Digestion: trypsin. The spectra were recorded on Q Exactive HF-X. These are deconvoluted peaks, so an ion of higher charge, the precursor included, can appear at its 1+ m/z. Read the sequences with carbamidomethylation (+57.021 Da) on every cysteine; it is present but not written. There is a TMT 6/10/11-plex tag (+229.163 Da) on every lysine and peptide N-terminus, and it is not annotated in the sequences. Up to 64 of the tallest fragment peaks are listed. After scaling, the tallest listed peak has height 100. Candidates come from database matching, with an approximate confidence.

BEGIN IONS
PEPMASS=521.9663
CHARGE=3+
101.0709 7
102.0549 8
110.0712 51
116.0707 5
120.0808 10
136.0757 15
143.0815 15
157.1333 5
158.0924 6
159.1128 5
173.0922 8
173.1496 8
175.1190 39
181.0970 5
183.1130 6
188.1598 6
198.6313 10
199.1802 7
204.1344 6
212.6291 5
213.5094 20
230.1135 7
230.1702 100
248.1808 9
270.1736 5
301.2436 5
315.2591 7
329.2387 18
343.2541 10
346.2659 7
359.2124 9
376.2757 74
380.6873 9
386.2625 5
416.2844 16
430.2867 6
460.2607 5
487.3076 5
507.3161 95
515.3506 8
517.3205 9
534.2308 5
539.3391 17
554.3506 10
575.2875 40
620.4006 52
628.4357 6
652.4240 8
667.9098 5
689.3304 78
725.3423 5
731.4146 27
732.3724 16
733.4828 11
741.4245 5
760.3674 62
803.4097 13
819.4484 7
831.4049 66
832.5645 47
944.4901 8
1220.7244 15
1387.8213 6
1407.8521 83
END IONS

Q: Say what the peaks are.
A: 102.0549: immonium E; 143.0815: internal AA; 230.1702: intact tag; 359.2124: b1; 376.2757: y1; 460.2607: b2; 507.3161: y2; 575.2875: b3; 620.4006: y3; 689.3304: b4; 732.3724: a5; 733.4828: y4; 760.3674: b5; 803.4097: a6; 831.4049: b6; 944.4901: b7

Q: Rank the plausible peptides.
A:
  ETDNAAIIMK | almost certain, 99%

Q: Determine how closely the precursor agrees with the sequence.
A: The m/z calculates to 521.9654, so the error is +1.7 ppm.

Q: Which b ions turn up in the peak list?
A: b1, b2, b3, b4, b5, b6 and b7.

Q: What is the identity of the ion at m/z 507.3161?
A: The peak at m/z 507.3161 comes from y2, that is, the last 2 residues (MK), charge 1+.